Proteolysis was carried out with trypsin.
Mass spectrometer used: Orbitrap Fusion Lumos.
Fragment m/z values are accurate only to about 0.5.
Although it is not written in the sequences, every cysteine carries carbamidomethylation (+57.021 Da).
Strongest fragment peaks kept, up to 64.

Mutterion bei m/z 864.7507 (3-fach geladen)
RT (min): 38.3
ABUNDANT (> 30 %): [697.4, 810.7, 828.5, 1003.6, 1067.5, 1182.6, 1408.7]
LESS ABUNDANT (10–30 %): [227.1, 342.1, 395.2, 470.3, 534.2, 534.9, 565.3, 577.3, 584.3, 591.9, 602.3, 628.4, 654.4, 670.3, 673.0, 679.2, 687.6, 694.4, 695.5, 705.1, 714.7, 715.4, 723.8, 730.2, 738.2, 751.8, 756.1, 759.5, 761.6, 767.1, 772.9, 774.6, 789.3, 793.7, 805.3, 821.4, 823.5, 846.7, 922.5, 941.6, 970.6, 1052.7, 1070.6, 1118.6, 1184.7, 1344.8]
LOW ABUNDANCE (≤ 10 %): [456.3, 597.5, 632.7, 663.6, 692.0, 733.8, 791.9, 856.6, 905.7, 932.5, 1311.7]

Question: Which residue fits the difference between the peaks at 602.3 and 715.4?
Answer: The match is leucine or isoleucine (L/I): gap 113.1, residue mass 113.1.

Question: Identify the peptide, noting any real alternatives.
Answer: LSAGSGELLLENPEDPFEEGLTM[+15.9949]K
Estimated confidence: secure

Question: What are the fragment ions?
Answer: 395.2 (y3); 565.3 (y5); 584.3 (b7-H2O); 591.9 (y10^2+); 602.3 (b7); 694.4 (y6); 705.1 (y12^2+); 715.4 (b8); 823.5 (y7); 828.5 (b9); 941.6 (b10); 970.6 (y8); 1067.5 (y9); 1070.6 (b11); 1182.6 (y10); 1184.7 (b12); 1311.7 (y11); 1408.7 (y12)

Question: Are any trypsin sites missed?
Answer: Missed cleavages: none.